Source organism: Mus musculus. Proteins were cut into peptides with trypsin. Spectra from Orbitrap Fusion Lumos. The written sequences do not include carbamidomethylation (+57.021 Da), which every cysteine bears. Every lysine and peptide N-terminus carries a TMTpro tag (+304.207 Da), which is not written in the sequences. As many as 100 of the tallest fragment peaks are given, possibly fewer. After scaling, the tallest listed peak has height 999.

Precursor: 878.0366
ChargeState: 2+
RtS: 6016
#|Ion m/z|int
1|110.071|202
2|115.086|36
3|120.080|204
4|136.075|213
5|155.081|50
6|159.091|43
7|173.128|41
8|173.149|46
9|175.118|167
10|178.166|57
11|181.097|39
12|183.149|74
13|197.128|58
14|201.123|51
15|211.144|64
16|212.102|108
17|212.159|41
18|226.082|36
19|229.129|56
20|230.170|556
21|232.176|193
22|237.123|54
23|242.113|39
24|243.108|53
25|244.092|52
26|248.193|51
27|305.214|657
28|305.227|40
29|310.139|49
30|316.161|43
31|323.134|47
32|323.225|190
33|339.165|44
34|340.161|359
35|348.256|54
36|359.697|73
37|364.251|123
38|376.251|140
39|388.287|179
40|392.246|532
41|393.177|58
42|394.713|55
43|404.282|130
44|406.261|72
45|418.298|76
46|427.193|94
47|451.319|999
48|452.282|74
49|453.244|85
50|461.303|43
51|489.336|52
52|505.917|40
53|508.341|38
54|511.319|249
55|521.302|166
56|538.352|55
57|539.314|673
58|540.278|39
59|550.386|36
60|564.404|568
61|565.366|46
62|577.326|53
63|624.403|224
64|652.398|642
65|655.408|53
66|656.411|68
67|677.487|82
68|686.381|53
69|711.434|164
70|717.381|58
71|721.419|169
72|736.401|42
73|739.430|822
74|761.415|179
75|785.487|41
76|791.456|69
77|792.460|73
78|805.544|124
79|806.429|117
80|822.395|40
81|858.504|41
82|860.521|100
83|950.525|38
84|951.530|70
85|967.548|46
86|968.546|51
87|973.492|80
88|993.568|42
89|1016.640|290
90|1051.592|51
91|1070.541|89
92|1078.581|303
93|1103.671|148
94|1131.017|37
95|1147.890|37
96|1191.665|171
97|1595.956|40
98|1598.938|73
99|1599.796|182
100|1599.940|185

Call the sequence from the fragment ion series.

Precursor m/z 878.0366 at 2+ works out to 1754.059 Da neutral mass.

The y ions, taken from the C-terminus, build up from water plus a proton (19.018):
y1 451.319: +432.301 = K(+304.21)
y2 564.404: +113.085 = L/I
y3 677.487: +113.083 = L/I
y4 805.544: +128.057 = Q
y6 1016.640: +211.096 = a gap consistent with N + P
y7 1103.671: +87.031 = S
How far from the last y ion to MH+? 651.39 = residues left unassigned

We read the b series from the N-terminus, starting from a proton (1.007):
b1 392.246: +391.239 = S with the terminal +304.21
b2 539.314: +147.068 = F
b3 652.398: +113.084 = L/I
b4 739.430: +87.032 = S
b6 950.525: +211.095 = a gap consistent with N + P
b7 1078.581: +128.056 = Q
b8 1191.665: +113.084 = L/I
Delta (MH+ - H2O - last b): 545.39 = a gap consistent with K(+304.21) + L/I

From these steps alone: SFLS(211.095 Da)QLLK. L = Leu or Ile.

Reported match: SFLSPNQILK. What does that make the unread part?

The gap of 211.095 is PN, calculated 211.096.
The peptide's calculated mass is 1754.059 Da.

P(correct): 99%
Interpreted peaks: 451.319 -> y1; 564.404 -> y2; 677.487 -> y3; 805.544 -> y4; 1016.640 -> y6; 1103.671 -> y7; 392.246 -> b1; 539.314 -> b2; 652.398 -> b3; 739.430 -> b4; 950.525 -> b6; 1078.581 -> b7; 1191.665 -> b8; 521.302 -> b2-H2O; 721.419 -> b4-H2O; 364.251 -> a1; 511.319 -> a2; 624.403 -> a3; 711.434 -> a4; 173.128 -> int. LS-CO; 201.123 -> int. LS; 212.102 -> int. PN; 243.108 -> int. NQ; 340.161 -> int. PNQ; 427.193 -> int. SPNQ; 453.244 -> int. PNQI; 120.080 -> imm. F; 305.214 -> tag ion